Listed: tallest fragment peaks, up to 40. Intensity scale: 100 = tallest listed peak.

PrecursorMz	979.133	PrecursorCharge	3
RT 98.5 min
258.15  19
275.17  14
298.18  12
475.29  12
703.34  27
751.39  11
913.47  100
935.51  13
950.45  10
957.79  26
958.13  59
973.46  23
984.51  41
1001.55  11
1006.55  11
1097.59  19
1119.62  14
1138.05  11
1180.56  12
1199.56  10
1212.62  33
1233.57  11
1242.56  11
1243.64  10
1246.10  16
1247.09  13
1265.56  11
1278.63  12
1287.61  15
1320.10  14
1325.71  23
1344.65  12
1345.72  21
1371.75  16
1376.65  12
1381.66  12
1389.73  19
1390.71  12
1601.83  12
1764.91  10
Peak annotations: 275.17 = y2 | 475.29 = y4 | 751.39 = y6 | 935.51 = y8 | 1006.55 = y9 | 1119.62 = y10 | 1345.72 = y12 | 1246.10 = y22++ | 298.18 = b3 | 258.15 = y2-NH3 | 957.79 = parent-CH4SO+++ | 973.46 = parent-NH3+++ | 958.13 = parent-CH4SO+++ M+1
Best match: SPLM(+15.99)SEFQSQISSNPELAAIFESIQK, carrying a potassium ion in place of a proton (+37.956 Da) at an undetermined site, 0.40

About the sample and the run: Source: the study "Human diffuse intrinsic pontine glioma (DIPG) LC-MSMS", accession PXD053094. Sample source (organism): Homo sapiens. Recorded for this sample: material: anti-Flag immunoprecipitate from whole-cell lysate; extract: Flag affinity pull-down, SDS-PAGE gel bands. Enzyme used for proteolysis: trypsin. Fragmentation by HCD; spectra measured on Q Exactive HF.